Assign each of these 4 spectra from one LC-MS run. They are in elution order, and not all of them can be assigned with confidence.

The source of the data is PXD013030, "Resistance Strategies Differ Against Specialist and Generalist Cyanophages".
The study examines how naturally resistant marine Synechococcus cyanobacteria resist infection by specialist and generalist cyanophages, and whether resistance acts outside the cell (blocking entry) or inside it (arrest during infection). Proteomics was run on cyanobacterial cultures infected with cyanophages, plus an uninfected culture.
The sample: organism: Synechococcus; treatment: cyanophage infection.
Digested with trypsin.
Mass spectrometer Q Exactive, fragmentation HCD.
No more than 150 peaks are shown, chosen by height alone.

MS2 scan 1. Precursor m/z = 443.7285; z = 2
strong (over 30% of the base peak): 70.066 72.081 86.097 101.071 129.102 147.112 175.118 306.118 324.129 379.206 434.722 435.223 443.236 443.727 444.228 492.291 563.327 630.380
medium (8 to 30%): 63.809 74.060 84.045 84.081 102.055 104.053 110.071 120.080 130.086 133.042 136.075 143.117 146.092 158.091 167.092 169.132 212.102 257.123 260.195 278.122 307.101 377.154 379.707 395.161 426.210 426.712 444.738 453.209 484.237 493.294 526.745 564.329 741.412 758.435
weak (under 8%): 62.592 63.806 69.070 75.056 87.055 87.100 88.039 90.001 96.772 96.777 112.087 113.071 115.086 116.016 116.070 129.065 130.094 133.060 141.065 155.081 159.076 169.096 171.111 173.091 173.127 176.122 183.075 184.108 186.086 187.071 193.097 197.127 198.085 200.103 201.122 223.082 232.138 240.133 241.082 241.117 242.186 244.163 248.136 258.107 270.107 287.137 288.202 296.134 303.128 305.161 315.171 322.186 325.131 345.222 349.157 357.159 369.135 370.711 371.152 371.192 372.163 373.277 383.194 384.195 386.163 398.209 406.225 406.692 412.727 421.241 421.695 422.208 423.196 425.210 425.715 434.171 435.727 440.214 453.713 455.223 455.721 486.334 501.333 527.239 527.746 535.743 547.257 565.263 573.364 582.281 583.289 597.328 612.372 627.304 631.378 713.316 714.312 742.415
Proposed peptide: EH(cam)AGLFR
Estimated probability: 35%
What each peak is:
- imm E-H2O, 84.045
- imm L/I, 86.097
- imm L/I 13C, 87.100
- internal AG-CO, 101.071
- a1, 102.055
- imm H, 110.071
- imm R-NH3, 112.087
- imm F, 120.080
- internal AG, 129.065
- internal GL-CO, 143.117
- y1-NH3, 158.091
- internal GL, 171.111
- y1, 175.118
- y1 13C, 176.122
- a2, 296.134
- y2-NH3, 305.161
- b2-H2O, 306.118
- y2, 322.186
- b2, 324.129
- b2 13C, 325.131
- b3-H2O, 377.154
- y6++, 379.206
- y6++ 13C, 379.707
- b3, 395.161
- parent-H2O++, 434.722
- parent-H2O++ 13C, 435.223
- parent-H2O++ 13C2, 435.727
- parent++, 443.727
- parent++ 13C, 444.228
- y4, 492.291
- y4 13C, 493.294
- b5-H2O, 547.257
- y5, 563.327
- y5 13C, 564.329

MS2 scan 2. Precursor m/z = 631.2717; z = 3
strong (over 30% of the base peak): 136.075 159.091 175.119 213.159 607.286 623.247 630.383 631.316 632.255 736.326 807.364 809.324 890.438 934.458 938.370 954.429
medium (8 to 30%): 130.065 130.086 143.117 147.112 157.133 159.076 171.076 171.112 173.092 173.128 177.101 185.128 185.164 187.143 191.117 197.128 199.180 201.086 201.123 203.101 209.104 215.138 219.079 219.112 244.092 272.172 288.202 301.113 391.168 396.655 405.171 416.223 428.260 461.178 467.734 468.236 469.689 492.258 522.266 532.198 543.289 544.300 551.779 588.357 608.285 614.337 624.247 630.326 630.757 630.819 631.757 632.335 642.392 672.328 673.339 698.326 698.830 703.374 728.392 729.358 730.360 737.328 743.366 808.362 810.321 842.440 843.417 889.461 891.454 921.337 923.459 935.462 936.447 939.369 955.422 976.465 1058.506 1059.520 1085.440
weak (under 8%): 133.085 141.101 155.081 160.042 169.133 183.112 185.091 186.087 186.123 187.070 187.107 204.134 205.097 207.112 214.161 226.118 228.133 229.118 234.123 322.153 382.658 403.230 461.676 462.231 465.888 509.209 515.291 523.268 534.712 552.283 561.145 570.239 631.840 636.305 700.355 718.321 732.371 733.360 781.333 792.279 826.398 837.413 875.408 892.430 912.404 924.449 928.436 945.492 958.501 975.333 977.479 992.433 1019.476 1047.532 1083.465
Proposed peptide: AHGNENWEFAEN(deam)GLM(ox)R
Estimated probability: 99%
What each peak is:
- imm W, 159.091
- y1, 175.119
- b2, 209.104
- internal GNE, 301.113
- y2, 322.153
- b7-NH3++, 396.655
- b7++, 405.171
- y4-CH4SO, 428.260
- b8-NH3++, 461.178
- b8-NH3++ 13C, 461.676
- b8++, 469.689
- y4, 492.258
- b5, 509.209
- b9-NH3++, 534.712
- y5-CH4SO, 543.289
- y5, 607.286
- y5 13C, 608.285
- b6, 623.247
- b6 13C, 624.247
- y6-CH4SO, 672.328
- y6-H2O, 718.321
- y6, 736.326
- y6 13C, 737.328
- y7-CH4SO, 743.366
- a7, 781.333
- y7, 807.364
- y7 13C, 808.362
- b7, 809.324
- b7 13C, 810.321
- y8-CH4SO, 890.438
- b8-NH3, 921.337
- b8, 938.370
- b8 13C, 939.369
- y8, 954.429
- y9-CH4SO, 1019.476
- y9, 1083.465
- b9, 1085.440

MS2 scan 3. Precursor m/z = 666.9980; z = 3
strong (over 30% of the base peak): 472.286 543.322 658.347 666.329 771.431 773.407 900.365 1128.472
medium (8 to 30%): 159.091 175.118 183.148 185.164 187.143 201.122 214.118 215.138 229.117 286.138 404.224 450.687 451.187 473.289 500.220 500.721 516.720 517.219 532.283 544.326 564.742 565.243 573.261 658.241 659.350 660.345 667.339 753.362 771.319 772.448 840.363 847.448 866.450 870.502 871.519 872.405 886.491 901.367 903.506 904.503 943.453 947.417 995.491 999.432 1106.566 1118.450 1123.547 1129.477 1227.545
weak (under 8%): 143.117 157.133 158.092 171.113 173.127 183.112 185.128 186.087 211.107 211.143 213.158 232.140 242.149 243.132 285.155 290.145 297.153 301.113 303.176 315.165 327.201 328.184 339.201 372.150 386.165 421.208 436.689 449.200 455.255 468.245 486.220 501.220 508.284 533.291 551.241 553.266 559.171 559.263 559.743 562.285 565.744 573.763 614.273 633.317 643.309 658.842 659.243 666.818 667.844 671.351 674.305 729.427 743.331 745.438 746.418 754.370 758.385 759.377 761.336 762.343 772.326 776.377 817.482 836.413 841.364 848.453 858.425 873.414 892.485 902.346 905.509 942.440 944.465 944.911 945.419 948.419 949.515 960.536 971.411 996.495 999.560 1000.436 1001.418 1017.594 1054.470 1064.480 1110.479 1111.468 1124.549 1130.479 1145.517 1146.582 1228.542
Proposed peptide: M(ox)NHC(cam)VLEVEVIDAPTVR picked at isotope +1
Estimated probability: 90%
Other candidates: MNH(ox)C(cam)VLEVEVIDAPTVR picked at isotope +1, 10%
The fragments leave the site open.
What each peak is, taking the likeliest candidate:
- y1-NH3, 158.092
- internal TV-CO, 173.127
- y1, 175.118
- internal TV-H2O, 183.112
- internal VL-CO, 185.164
- internal TV, 201.122
- internal EV-H2O, 211.107
- internal VL, 213.158
- internal LE-CO, 215.138
- internal EV, 229.117
- internal LE, 243.132
- internal VEV, 328.184
- b6++, 386.165
- b7++, 450.687
- b7++ 13C, 451.187
- y4-NH3, 455.255
- y4, 472.286
- y4 13C, 473.289
- b8++, 500.220
- b8++ 13C, 500.721
- b8++ 13C2, 501.220
- y5, 543.322
- y5 13C, 544.326
- b4, 559.171
- b9++, 564.742
- b9++ 13C, 565.243
- b9++ 13C2, 565.744
- b10++, 614.273
- b5, 658.241
- y6, 658.347
- b5 13C, 659.243
- y6 13C, 659.350
- a6, 743.331
- b6, 771.319
- y7, 771.431
- b6 13C, 772.326
- y8, 870.502
- b7, 900.365
- b7 13C, 901.367
- b8, 999.432
- b8 13C, 1000.436
- b9-CH4SO, 1064.480
- b9, 1128.472
- b9 13C, 1129.477
- b9 13C2, 1130.479
- b10, 1227.545
- b10 13C, 1228.542

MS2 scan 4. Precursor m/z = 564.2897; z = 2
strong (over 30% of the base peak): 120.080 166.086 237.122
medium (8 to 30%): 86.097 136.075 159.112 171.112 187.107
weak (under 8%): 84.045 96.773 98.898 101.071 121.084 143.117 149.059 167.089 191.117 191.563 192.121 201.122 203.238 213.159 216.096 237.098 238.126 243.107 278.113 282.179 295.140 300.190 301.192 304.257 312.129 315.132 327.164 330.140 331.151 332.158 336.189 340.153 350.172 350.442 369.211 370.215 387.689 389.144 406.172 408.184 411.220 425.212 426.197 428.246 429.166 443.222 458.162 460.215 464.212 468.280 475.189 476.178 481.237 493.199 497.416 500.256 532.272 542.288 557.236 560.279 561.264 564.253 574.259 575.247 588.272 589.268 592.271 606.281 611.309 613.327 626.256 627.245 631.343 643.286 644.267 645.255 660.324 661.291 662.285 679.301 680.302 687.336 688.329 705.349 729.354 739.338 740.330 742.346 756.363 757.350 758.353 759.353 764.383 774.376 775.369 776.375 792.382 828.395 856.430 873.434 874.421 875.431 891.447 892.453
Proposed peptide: SVYNQSLVAF
Estimated probability: 99%
What each peak is:
- imm Q-NH3, 84.045
- imm L/I, 86.097
- imm Q, 101.071
- imm F, 120.080
- imm F 13C, 121.084
- imm Y, 136.075
- internal VA-CO, 143.117
- a2, 159.112
- y1, 166.086
- y1 13C, 167.089
- internal VA, 171.112
- b2, 187.107
- internal SL, 201.122
- internal LV, 213.159
- internal QS, 216.096
- y2, 237.122
- y2 13C, 238.126
- internal NQ, 243.107
- internal YN, 278.113
- internal SLV-H2O, 282.179
- internal SLV, 300.190
- internal SLV 13C, 301.192
- internal NQS-H2O, 312.129
- internal NQS, 330.140
- y3, 336.189
- b3, 350.172
- internal YNQ, 406.172
- internal QSLV, 428.246
- internal NQSL, 443.222
- b4, 464.212
- internal YNQS, 493.199
- b5-H2O, 574.259
- b5-NH3, 575.247
- b5, 592.271
- b6-H2O, 661.291
- b6, 679.301
- b6 13C, 680.302
- b7-H2O, 774.376
- b7, 792.382
- b8-H2O, 873.434
- b8-NH3, 874.421
- b8-NH3 13C, 875.431
- b8, 891.447
- b8 13C, 892.453